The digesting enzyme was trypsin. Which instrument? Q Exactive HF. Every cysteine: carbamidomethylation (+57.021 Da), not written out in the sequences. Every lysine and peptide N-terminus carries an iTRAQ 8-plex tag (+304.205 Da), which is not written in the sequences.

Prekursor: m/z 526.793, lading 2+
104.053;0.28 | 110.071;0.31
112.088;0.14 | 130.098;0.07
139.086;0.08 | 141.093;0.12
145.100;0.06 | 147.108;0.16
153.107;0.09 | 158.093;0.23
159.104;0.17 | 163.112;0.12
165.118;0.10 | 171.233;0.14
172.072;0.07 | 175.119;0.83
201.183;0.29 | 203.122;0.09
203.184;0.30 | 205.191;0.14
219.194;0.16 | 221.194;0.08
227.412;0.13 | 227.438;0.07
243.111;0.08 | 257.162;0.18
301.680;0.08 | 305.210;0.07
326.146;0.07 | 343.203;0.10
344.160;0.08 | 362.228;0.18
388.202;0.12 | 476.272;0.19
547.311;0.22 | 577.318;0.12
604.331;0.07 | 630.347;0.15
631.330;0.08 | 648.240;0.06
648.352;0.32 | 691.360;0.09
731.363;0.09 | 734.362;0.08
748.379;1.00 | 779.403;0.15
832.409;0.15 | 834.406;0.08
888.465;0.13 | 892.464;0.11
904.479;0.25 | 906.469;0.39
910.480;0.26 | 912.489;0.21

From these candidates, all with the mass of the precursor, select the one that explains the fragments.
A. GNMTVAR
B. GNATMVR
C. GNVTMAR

Option B, GNATMVR.

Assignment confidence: fairly confident
Peaks accounted for: 104.053 imm M, 112.088 imm R-NH3, 158.093 y_1-NH3+, 175.119 y_1+, 257.162 y_2-NH3+, 305.210 whole tag, 362.228 b_1+, 388.202 y_3-NH3+, 476.272 b_2+, 547.311 b_3+, 577.318 y_5+, 630.347 b_4-H2O+, 631.330 b_4-NH3+, 648.352 b_4+, 691.360 y_6+, 779.403 b_5+